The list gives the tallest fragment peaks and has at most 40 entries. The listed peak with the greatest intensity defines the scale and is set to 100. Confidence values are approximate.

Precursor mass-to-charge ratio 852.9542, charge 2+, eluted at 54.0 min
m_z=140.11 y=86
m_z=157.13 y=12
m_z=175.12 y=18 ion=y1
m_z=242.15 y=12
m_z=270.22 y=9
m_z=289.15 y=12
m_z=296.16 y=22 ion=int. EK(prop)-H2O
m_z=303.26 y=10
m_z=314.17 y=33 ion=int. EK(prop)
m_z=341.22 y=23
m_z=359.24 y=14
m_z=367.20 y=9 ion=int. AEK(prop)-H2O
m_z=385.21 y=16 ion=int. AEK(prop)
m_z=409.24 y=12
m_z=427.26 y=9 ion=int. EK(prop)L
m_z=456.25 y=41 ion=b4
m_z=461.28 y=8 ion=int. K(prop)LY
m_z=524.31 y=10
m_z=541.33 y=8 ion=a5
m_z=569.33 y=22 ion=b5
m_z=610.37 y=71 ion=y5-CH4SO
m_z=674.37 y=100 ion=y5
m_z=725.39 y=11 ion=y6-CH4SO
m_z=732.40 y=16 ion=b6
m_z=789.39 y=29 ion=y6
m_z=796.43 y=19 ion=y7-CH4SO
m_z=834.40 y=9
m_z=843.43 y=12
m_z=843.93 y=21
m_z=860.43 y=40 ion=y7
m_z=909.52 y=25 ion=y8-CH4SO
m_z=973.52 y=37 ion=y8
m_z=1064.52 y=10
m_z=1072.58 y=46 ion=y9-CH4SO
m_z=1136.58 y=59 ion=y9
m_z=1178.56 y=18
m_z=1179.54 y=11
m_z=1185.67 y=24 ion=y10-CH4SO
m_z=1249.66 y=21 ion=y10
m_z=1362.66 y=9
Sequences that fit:
1) AAEK(prop)LYLADPM(ox)K(prop)AR (90%)
Mods: propionylation on K4, oxidation on M11 and propionylation on K12 | Theoretical neutral mass: 1703.8916 Da | Mass error: +1.3 ppm | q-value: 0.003 | Observed mass: 1703.894 Da | Stretches of unproven order: A1-K4, P10-A13

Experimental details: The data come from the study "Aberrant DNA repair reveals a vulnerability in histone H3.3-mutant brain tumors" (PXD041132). Source organism: Homo sapiens. Recorded for this sample: strain: U2OS; material: cells (histone gel bands from total extract). Enzyme: trypsin. Instrument used: Q Exactive HF. Fragmentation used: HCD.